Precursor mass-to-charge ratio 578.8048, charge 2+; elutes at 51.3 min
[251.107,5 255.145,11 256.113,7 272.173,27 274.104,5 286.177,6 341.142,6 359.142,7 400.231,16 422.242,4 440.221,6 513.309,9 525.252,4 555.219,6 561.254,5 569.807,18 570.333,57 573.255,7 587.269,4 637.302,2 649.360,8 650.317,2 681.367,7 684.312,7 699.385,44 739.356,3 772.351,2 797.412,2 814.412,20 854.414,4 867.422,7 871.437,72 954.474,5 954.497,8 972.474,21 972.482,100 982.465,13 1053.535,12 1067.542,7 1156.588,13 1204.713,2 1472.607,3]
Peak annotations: 255.145 = y2-17 | 272.173 = y2 | 274.104 = internal-TGD | 286.177 = b3 | 400.231 = y3 | 440.221 = b5-18 | 513.309 = y4 | 569.807 = prec-18^2+ | 570.333 = y5 | 587.269 = b6 | 681.367 = y6-18 | 699.385 = y6 | 739.356 = b8-18 | 814.412 = y7 | 854.414 = y8-17 | 867.422 = b9-18 | 871.437 = y8 | 954.474 = y9-18 | 954.497 = a10 | 972.474 = y9 | 982.465 = b10 | 1067.542 = y10-18
Ranked matches:
#1 ALTGDEGLQPR, confident
Modifications: none; Chemical formula: C48H81N15O18; Calculated monoisotopic mass: 1155.5884 Da; Precursor mass error: +5.7 ppm; Share of listed intensity explained: 64%; Backbone bonds with an ion: 9 of 10; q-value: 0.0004; Measured neutral mass: 1155.595 Da; Residues the ladder does not order: A1-L2

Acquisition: Sample species: Xenopus laevis. Sample conditions: material: chromatin immunoprecipitate from sperm nuclei replicated in egg extract; extract: formaldehyde cross-linked chromatin immunoprecipitation, in-gel tryptic digest. Proteins were digested with trypsin. Data acquired on TripleTOF 4600.